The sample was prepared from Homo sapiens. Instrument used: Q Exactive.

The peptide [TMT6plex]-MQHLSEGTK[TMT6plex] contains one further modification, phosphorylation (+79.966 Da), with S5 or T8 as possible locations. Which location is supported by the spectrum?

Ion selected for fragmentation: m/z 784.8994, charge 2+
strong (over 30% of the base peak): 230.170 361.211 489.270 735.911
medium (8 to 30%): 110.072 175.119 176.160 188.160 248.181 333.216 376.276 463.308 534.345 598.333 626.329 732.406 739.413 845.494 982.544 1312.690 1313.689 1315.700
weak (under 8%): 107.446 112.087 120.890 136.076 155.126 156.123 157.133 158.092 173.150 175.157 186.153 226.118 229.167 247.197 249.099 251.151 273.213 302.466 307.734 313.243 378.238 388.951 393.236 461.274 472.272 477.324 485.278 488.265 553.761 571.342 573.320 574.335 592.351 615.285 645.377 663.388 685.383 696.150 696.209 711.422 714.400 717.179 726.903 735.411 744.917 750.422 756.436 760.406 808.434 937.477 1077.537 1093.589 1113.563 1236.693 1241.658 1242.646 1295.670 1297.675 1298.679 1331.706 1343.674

It is on S5, making the peptide [TMT6plex]-MQHLS[Phospho]EGTK[TMT6plex]. Putting the modification on S5 matches y2 at 477.324, y3 at 534.345 and y4 at 663.388; putting it on T8 does not.

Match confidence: almost certain, 99%
Assigned peaks: imm H = 110.072, tag ion = 230.170, int. HL = 251.151, a1 = 333.216, b1 = 361.211, y1 = 376.276, a2 = 461.274, y2 = 477.324, b2 = 489.270, y3 = 534.345, a3 = 598.333, b3 = 626.329, y4-H2O = 645.377, y4 = 663.388, a4 = 711.422, y5-H3PO4 = 732.406, precursor-H3PO4++ = 735.911, b4 = 739.413, b5-H3PO4 = 808.434, y6-H3PO4 = 845.494, b6-H3PO4 = 937.477, y7-H3PO4 = 982.544